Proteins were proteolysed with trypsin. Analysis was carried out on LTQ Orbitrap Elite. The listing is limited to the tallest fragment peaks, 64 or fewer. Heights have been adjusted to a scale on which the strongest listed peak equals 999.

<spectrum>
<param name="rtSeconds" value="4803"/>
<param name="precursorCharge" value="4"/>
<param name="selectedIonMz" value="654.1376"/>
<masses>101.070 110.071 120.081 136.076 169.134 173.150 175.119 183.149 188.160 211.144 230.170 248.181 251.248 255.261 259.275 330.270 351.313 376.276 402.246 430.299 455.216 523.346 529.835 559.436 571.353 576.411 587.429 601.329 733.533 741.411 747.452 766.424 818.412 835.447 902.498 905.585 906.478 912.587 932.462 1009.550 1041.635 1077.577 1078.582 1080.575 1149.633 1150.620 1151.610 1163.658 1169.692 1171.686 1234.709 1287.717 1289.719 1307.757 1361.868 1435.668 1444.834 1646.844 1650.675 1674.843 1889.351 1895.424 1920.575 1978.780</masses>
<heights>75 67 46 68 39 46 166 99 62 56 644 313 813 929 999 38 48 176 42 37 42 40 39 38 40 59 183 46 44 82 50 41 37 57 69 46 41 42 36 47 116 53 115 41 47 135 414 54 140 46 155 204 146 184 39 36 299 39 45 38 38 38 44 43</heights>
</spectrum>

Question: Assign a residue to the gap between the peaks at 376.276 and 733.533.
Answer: That is a gap of 357.257, so it matches lysine (K) with a TMT 6/10/11-plex tag (residue mass 357.258).

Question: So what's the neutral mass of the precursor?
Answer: 2612.521 Da, calculated as (m/z − 1.00728) × 4.

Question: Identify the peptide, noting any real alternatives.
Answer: [TMT6plex]-K[TMT6plex]PVEEQPIAEEGDK[TMT6plex]K[TMT6plex] (0.99)

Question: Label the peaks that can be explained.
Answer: 101.070 [immonium Q] | 230.170 [intact tag] | 376.276 [y1] | 559.436 [a1] | 587.429 [b1] | 733.533 [y2] | 905.585 [y4] | 912.587 [b4] | 1041.635 [b5] | 1163.658 [y6] | 1169.692 [b6] | 1234.709 [y7] | 1444.834 [y9]

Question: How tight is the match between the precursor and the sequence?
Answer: We calculate m/z 654.1372, so the error is +0.6 ppm.

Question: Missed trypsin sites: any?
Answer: Yes, 1: after K14.